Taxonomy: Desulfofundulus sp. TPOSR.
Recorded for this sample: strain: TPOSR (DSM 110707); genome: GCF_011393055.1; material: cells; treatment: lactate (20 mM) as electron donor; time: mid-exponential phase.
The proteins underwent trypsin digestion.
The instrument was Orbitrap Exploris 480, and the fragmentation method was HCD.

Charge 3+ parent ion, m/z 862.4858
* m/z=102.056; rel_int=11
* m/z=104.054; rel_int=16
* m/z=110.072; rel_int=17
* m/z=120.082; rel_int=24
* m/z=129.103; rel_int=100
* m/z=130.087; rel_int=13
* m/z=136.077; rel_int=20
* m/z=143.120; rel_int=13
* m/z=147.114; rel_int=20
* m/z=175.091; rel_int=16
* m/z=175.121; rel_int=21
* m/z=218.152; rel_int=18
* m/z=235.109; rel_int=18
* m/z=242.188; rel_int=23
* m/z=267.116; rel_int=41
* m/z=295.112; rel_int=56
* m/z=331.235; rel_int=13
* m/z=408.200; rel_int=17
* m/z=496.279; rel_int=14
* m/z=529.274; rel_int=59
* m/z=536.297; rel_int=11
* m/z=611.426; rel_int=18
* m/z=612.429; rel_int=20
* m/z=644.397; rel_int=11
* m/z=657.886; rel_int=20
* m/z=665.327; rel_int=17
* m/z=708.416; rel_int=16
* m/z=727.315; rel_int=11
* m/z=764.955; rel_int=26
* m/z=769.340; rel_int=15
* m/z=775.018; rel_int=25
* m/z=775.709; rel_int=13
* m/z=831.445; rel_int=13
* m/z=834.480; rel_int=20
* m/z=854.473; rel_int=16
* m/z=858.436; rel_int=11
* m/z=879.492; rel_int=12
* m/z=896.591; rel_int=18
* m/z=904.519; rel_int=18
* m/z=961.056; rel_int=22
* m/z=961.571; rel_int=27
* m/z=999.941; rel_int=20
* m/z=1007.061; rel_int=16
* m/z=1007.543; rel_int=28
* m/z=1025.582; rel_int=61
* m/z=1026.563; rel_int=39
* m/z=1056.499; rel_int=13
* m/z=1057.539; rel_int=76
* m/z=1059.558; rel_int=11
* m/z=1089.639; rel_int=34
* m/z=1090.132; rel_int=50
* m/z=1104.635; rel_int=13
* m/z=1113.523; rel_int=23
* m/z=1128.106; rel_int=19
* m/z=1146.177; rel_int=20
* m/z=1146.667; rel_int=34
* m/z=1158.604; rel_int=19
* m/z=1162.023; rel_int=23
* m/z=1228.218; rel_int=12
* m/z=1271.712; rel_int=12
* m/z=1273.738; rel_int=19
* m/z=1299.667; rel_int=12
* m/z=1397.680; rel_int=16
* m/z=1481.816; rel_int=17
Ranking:
1. MYLKEIGRIPLLTPEEEIELAK | 99%
PTMs: none
Formula: C118H197N27O35S
Calculated monoisotopic mass: 2584.4186 Da
Precursor mass error: +6.6 ppm
Share of listed intensity explained: 60%
Protein: RNA polymerase sigma factor SigA (sigA, A0A1M6A647)
Protein positions: 96-117
Annotation:
* m/z=102.056; rel_int=11; label=imm. E
* m/z=104.054; rel_int=16; label=imm. M
* m/z=110.072; rel_int=17; label=unassigned
* m/z=120.082; rel_int=24; label=unassigned
* m/z=129.103; rel_int=100; label=y1-H2O+
* m/z=130.087; rel_int=13; label=y1-NH3+
* m/z=136.077; rel_int=20; label=imm. Y
* m/z=143.120; rel_int=13; label=unassigned
* m/z=147.114; rel_int=20; label=y1+
* m/z=175.091; rel_int=16; label=unassigned
* m/z=175.121; rel_int=21; label=unassigned
* m/z=218.152; rel_int=18; label=y2+
* m/z=235.109; rel_int=18; label=unassigned
* m/z=242.188; rel_int=23; label=internal LK
* m/z=267.116; rel_int=41; label=a2+
* m/z=295.112; rel_int=56; label=b2+
* m/z=331.235; rel_int=13; label=y3+
* m/z=408.200; rel_int=17; label=b3+
* m/z=496.279; rel_int=14; label=b8++
* m/z=529.274; rel_int=59; label=y9++
* m/z=536.297; rel_int=11; label=b4+
* m/z=611.426; rel_int=18; label=unassigned
* m/z=612.429; rel_int=20; label=unassigned
* m/z=644.397; rel_int=11; label=unassigned
* m/z=657.886; rel_int=20; label=b11++
* m/z=665.327; rel_int=17; label=b5+
* m/z=708.416; rel_int=16; label=unassigned
* m/z=727.315; rel_int=11; label=internal PEEEIE
* m/z=764.955; rel_int=26; label=b13++
* m/z=769.340; rel_int=15; label=unassigned
* m/z=775.018; rel_int=25; label=unassigned
* m/z=775.709; rel_int=13; label=unassigned
* m/z=831.445; rel_int=13; label=y7+
* m/z=834.480; rel_int=20; label=unassigned
* m/z=854.473; rel_int=16; label=unassigned
* m/z=858.436; rel_int=11; label=unassigned
* m/z=879.492; rel_int=12; label=unassigned
* m/z=896.591; rel_int=18; label=unassigned
* m/z=904.519; rel_int=18; label=y16++
* m/z=961.056; rel_int=22; label=y17++
* m/z=961.571; rel_int=27; label=unassigned
* m/z=999.941; rel_int=20; label=unassigned
* m/z=1007.061; rel_int=16; label=b17++
* m/z=1007.543; rel_int=28; label=unassigned
* m/z=1025.582; rel_int=61; label=y18++
* m/z=1026.563; rel_int=39; label=unassigned
* m/z=1056.499; rel_int=13; label=unassigned
* m/z=1057.539; rel_int=76; label=y9+
* m/z=1059.558; rel_int=11; label=unassigned
* m/z=1089.639; rel_int=34; label=y19++
* m/z=1090.132; rel_int=50; label=y19++ M+1
* m/z=1104.635; rel_int=13; label=b9+
* m/z=1113.523; rel_int=23; label=unassigned
* m/z=1128.106; rel_int=19; label=b19++
* m/z=1146.177; rel_int=20; label=y20++
* m/z=1146.667; rel_int=34; label=unassigned
* m/z=1158.604; rel_int=19; label=y10+
* m/z=1162.023; rel_int=23; label=unassigned
* m/z=1228.218; rel_int=12; label=unassigned
* m/z=1271.712; rel_int=12; label=unassigned
* m/z=1273.738; rel_int=19; label=unassigned
* m/z=1299.667; rel_int=12; label=unassigned
* m/z=1397.680; rel_int=16; label=unassigned
* m/z=1481.816; rel_int=17; label=y13+